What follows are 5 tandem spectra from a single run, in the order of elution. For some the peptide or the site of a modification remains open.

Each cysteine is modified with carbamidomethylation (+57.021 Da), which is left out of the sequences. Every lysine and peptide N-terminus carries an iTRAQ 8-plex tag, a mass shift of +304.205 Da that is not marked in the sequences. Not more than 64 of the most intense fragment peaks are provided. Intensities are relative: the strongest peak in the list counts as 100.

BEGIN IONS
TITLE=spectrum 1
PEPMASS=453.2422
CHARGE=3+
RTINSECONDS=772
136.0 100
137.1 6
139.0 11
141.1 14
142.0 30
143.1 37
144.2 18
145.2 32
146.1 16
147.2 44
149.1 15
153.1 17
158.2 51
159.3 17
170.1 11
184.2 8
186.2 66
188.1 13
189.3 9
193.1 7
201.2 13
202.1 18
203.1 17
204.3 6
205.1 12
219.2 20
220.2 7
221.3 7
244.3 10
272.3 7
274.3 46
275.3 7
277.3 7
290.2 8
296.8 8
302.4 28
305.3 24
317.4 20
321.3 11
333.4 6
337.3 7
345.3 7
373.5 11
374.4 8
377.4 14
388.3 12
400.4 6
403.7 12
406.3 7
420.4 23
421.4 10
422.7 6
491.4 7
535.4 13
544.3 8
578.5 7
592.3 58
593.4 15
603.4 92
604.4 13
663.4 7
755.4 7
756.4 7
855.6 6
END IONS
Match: unknown

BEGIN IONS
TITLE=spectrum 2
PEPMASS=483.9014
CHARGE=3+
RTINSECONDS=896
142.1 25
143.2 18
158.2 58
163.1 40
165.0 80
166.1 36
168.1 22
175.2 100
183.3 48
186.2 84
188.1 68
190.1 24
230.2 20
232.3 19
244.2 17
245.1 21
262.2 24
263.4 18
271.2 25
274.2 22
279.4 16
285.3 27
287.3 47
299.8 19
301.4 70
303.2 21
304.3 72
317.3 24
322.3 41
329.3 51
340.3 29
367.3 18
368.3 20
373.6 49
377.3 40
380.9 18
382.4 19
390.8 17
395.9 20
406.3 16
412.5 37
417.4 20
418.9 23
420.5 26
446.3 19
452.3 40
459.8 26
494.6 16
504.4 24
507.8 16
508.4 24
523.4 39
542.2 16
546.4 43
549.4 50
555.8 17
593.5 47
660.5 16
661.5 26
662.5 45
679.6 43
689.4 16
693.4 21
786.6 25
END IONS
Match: unidentified

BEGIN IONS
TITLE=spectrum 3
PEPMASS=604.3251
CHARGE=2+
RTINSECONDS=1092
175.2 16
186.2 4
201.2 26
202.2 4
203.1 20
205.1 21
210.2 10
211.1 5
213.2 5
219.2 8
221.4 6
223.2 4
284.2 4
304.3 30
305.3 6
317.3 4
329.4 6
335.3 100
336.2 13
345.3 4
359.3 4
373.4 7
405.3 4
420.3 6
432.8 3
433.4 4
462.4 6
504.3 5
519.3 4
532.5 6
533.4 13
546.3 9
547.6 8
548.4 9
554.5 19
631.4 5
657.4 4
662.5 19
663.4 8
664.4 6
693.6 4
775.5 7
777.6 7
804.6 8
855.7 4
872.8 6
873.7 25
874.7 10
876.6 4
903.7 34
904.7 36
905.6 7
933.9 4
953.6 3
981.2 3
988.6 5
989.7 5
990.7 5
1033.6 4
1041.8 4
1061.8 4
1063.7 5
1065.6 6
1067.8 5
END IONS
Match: DLEIEER [about even]; else DLELEER [about even]
The sequence fits with Ile and with Leu.
Assignments for the leading candidate: y1 = 175.2, y2 = 304.3, b1 = 420.3, y3 = 433.4, b2 = 533.4, y4 = 546.3, y5-18 = 657.4, b3 = 662.5, b3 iso1 = 663.4, b4 = 775.5, b5 = 904.7, b5 iso1 = 905.6, b6 = 1033.6

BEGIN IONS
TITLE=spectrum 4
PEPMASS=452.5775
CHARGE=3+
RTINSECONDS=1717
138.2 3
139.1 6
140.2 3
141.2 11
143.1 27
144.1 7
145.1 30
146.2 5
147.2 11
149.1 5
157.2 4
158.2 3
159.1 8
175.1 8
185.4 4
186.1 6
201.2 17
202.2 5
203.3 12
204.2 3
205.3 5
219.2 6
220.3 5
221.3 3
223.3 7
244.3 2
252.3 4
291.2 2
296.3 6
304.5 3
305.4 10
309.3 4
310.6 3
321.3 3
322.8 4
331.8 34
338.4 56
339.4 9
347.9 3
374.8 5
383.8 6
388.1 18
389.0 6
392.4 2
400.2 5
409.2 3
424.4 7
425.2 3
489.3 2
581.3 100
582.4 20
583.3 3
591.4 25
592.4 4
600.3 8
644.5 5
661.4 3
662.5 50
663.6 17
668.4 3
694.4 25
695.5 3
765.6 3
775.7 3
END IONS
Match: unassigned

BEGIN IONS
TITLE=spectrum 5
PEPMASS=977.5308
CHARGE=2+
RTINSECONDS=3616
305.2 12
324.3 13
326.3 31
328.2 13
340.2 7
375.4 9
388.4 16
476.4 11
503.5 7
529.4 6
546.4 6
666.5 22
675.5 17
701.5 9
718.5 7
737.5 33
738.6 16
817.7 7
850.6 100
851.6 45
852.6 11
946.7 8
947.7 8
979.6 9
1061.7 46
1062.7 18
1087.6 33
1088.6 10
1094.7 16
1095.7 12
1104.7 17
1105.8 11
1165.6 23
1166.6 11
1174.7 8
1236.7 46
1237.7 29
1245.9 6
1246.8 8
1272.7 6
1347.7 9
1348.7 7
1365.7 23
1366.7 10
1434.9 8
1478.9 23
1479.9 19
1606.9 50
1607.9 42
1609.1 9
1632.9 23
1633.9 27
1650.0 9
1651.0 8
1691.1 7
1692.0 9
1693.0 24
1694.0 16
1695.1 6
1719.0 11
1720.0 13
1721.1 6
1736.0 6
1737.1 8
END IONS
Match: LGSLSARSDSEATISR [less likely]; else LGSLSARDSSEATISR [less likely]
These differ by one swap of neighbours.
Assignments for the leading candidate: y3 = 375.4, y4 = 476.4, y5-18 = 529.4, b4 = 675.5, y10-17 = 1104.7, y10-17 iso1 = 1105.8, b12 = 1478.9, b14 = 1693.0, b14 iso1 = 1694.0

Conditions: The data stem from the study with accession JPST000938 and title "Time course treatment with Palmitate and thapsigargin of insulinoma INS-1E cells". Organism: Rattus rattus. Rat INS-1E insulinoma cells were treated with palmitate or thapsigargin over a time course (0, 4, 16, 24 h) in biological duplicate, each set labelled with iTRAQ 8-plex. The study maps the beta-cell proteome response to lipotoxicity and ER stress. For digestion, trypsin was used. Acquired on LTQ Orbitrap Velos with CID. Fragment m/z values are accurate only to about 0.5.